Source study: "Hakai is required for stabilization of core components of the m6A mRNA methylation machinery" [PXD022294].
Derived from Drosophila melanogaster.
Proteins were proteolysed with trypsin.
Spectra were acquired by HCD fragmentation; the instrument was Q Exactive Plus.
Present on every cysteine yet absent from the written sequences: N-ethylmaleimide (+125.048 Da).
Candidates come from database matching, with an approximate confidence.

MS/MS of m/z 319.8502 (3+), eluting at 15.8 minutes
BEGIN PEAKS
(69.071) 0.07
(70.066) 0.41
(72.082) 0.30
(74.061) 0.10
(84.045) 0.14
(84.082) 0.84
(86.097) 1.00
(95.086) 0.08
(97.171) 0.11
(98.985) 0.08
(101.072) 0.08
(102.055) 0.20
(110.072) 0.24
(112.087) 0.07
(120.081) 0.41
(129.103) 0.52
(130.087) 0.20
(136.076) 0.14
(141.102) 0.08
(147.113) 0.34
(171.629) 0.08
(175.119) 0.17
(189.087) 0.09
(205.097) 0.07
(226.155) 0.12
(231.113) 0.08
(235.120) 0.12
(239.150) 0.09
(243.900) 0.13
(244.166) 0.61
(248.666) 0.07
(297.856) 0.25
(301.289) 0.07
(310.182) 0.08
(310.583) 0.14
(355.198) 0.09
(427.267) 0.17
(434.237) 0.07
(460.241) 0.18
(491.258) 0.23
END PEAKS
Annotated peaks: 147.113 [y1 +K] | 74.061 [y1(2+)] | 244.166 [y2 +P] | 460.241 [y4 +SE] | 427.267 [b4] | 129.103 [y1-18] | 130.087 [y1-17] | 226.155 [y2-18] | 355.198 [y3-18] | 239.150 [b2-18] | 120.081 [b2-18(2+)] | 70.066 [P immonium] | 84.045 [E-18 immonium] | 84.082 [K-17 immonium] | 86.097 [L/I immonium] | 101.072 [Q immonium] | 102.055 [E immonium]
Best hit: KQLGASEPK
P(correct): 0.99
Modified residues: none | Molecular formula: C41H72N12O14 | Cleavages seen: 4 of 8 | Source protein: BcDNA.GH08312 (Sap-r, Q9Y125) | Protein positions: 397-405 | Organism: Drosophila melanogaster | Neutral mass: 956.529 Da | Residues the ladder does not order: K1-G4, S6-E7